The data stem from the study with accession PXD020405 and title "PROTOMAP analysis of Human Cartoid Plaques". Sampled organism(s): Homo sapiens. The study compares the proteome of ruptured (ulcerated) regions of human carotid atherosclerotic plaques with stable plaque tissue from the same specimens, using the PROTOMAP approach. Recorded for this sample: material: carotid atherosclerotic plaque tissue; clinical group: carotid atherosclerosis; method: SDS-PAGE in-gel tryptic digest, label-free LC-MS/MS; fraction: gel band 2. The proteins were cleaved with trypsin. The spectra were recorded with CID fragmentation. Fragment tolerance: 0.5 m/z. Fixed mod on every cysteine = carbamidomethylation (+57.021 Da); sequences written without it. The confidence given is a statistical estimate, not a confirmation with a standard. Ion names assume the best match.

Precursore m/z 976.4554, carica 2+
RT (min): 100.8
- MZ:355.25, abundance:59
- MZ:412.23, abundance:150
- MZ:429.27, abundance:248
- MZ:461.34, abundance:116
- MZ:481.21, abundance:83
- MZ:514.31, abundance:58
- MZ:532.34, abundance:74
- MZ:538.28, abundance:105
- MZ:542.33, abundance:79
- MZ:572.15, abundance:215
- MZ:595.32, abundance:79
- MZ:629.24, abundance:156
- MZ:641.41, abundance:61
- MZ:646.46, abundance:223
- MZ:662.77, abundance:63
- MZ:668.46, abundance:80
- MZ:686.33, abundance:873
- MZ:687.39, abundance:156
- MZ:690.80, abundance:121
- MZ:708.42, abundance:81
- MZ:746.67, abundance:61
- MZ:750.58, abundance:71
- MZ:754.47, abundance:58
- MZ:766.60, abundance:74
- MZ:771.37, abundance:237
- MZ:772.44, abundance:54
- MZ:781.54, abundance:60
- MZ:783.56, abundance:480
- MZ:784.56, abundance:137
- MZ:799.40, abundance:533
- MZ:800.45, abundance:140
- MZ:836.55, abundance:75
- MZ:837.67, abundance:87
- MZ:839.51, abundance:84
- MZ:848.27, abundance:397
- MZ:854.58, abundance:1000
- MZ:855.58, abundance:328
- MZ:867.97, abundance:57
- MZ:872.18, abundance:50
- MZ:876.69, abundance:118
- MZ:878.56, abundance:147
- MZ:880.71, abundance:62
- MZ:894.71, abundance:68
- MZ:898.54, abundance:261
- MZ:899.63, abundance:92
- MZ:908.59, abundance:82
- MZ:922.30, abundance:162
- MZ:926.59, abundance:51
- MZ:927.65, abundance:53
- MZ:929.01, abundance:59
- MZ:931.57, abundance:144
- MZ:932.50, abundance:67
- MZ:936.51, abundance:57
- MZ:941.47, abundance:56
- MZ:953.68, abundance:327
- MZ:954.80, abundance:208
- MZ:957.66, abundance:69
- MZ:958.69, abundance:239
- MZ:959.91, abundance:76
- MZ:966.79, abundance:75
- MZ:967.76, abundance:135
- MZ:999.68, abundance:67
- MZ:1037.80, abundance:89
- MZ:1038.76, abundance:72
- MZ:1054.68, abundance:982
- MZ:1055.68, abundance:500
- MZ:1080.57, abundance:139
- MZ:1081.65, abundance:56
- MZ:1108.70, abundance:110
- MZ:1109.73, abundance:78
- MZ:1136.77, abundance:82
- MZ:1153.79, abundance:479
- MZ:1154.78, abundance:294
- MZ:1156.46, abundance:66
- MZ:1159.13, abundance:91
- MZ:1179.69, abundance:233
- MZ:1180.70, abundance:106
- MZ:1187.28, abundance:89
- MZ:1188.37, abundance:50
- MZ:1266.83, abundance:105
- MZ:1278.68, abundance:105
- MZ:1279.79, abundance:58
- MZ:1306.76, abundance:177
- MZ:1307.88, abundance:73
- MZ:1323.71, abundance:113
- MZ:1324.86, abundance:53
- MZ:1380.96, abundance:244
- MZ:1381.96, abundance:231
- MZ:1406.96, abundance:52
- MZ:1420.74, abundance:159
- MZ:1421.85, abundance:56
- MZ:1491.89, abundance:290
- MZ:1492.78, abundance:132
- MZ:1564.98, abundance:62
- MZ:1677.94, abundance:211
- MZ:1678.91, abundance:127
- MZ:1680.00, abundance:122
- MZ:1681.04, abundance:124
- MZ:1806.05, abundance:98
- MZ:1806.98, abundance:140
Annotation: nothing assigned
Possible peptides: unidentified
Precursor neutral mass: 1950.896 Da